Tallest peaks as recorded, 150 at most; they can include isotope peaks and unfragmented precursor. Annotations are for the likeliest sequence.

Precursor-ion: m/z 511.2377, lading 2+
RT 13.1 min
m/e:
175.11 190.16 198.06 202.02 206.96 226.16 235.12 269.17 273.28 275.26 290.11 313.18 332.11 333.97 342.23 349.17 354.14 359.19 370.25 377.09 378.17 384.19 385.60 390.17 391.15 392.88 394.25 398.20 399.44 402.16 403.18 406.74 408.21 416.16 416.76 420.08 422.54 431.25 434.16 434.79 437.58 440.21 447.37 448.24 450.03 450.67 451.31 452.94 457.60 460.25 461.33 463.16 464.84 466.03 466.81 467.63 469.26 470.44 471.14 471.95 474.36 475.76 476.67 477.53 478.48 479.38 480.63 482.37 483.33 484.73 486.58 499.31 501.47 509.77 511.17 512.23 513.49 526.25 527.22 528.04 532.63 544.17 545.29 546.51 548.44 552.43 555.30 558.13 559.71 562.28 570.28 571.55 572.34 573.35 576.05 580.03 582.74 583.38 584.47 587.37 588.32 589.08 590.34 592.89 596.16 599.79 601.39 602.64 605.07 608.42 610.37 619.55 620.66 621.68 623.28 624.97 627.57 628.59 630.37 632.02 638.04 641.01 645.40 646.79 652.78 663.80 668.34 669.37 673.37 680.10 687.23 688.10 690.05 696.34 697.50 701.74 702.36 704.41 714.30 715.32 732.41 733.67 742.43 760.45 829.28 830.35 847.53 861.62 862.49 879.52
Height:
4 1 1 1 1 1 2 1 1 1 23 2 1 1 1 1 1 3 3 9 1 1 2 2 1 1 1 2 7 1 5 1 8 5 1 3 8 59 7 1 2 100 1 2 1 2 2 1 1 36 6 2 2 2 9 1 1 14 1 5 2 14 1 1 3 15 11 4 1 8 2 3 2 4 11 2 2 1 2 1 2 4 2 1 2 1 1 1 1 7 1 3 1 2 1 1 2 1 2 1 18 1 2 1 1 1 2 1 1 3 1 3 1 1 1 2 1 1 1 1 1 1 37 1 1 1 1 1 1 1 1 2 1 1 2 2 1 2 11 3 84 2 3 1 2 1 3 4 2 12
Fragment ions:
y1 +R	175.11
y3 +ID	403.18
y4 +G	460.25
y5 +Q	588.32
y6 +G	645.40
y7 +S	732.41
y8 +M[Oxidation]	879.52
y8²⁺	440.21
y9²⁺ +A	475.76
b4	377.09
b5 +G	434.16
b6 +Q	562.28
y8-H2O²⁺	431.25
y9-H2O²⁺	466.81
b4-H2O	359.19
b5-H2O	416.16
b6-H2O	544.17
b8-H2O	714.30
y2 or b3	290.11
b4 13C	378.17
y4 13C	461.33
Likeliest peptide: AAM[Oxidation]SGQGIDR
Probability correct: 99%
Lower-ranked matches: nothing close
Modifications: oxidation on M3; Chemical formula: C39H68N14O16S; Precursor error: -4.9 ppm; Matched intensity: 63%; Bonds covered: 8 of 9; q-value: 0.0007; Neutral mass: 1020.461 Da; Order taken from the database: I8-D9

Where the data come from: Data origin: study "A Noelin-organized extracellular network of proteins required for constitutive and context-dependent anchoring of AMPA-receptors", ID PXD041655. Species listed for the study: Mus musculus and Rattus norvegicus. Experimental condition: method: Orbitrap Elite, nanoLC-MS/MS, CID top-10, positive; genotype: wild type; treatment: affinity purification with anti-GluA1-4 antibody mix. Proteins were digested with trypsin. These are CID spectra. Fragment tolerance: 0.5 m/z.